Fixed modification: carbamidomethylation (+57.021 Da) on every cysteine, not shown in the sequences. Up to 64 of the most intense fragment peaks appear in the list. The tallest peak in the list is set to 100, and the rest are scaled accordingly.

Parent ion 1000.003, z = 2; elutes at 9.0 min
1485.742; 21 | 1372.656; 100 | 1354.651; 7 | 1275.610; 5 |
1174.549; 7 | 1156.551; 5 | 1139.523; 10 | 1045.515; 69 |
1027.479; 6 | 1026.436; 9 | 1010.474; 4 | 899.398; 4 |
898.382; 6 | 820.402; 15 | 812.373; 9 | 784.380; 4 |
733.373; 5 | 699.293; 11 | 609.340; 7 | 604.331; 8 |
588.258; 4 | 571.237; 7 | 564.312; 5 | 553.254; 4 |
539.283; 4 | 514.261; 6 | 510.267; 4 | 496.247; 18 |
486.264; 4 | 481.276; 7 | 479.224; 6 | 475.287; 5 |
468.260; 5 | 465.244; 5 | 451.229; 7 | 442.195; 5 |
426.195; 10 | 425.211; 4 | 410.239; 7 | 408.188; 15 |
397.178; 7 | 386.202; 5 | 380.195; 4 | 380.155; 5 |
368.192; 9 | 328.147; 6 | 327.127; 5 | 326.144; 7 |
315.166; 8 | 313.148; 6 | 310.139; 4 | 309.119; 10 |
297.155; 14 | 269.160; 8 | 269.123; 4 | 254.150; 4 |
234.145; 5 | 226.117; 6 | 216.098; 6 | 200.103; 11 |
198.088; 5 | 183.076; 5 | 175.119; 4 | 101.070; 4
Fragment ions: 234.145 y2 +SK | 475.287 y4 +QL | 604.331 y5 +E | 733.373 y6 +E | 820.402 y7 +S | 1045.515 y9 +PQ | 1174.549 y10 +E | 1275.610 y11 +T | 1372.656 y12 +P | 1485.742 y13 +L | 200.103 b2 +AQ | 514.261 b6 | 1156.551 y10-H2O | 1354.651 y12-H2O | 183.076 b2-NH3 | 397.178 b5-H2O | 496.247 b6-H2O | 609.340 b7-H2O | 486.264 a6 | 198.088 internal-QS-H2O | 216.098 internal-QS | 226.117 internal-PQ | 310.139 internal-PTE-H2O | 313.148 internal-PQS | 315.166 internal-GGTV | 328.147 internal-PTE | 442.195 internal-EPQS | 571.237 internal-PQSEE | 699.293 internal-PQSEEQ | 101.070 immonium Q
Proposed peptide: AQGGTVLPTEPQSEEQLSK
Match confidence: very high
PTMs: none | Chemical formula: C84H139N23O33 | Calculated mass: 1997.9906 Da | Residues whose order the peaks leave open: A1-Q2, G3-V6, P11-Q12, Q16-L17, S18-K19

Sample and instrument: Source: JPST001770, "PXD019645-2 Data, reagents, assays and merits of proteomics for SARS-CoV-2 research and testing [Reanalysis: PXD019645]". Proteins were subjected to digestion with trypsin. The instrument used was Orbitrap Fusion Lumos.